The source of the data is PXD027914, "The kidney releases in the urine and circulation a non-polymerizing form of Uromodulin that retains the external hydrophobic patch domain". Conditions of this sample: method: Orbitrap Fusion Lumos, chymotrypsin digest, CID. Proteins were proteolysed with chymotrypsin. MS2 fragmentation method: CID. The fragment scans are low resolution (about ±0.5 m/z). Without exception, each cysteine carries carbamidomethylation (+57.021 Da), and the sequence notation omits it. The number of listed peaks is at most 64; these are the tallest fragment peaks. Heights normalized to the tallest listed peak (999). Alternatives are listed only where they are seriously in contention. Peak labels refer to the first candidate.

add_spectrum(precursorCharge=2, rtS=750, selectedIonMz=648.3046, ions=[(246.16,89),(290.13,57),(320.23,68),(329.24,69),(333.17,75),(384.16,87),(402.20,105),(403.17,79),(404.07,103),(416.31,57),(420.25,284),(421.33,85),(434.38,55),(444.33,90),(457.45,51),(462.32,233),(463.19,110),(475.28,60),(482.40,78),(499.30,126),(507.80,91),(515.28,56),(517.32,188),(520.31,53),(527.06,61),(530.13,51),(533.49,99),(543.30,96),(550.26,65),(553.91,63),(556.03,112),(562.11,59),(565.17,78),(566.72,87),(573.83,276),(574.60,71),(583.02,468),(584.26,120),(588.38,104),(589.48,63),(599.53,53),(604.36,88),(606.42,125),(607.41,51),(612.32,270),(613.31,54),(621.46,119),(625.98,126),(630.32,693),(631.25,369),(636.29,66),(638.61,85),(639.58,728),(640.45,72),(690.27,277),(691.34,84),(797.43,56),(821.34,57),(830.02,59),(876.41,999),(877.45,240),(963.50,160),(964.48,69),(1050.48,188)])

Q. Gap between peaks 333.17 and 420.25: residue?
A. The separation is 87.08, consistent with serine (S) at residue mass 87.03.

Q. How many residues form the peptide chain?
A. Peptide length = 12 residues.

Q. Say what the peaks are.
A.
246.16 → y2
333.17 → y3
420.25 → y4
606.42 → y6
821.34 → y8
404.07 → b3
475.28 → b4
562.11 → b5
690.27 → b6
876.41 → b8
963.50 → b9
1050.48 → b10
583.02 → b11^2
402.20 → y4-18
639.58 → prec-18^2
421.33 → y4 M+1
607.41 → y6 M+1
691.34 → b6 M+1
877.45 → b8 M+1
964.48 → b9 M+1

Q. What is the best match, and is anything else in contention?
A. SCRASQSVSSNL
Match confidence: firm

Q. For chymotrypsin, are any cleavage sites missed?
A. Count: 0.

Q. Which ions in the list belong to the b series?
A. b3, b4, b5, b6, b8, b9, b10 and b11.

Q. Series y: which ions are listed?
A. y2, y3, y4, y6 and y8.

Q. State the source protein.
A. Immunoglobulin kappa variable 3D-15 (IGKV3D-15, A0A087WSY6), residues 42 to 53; it is shared, with other genes numbering 1.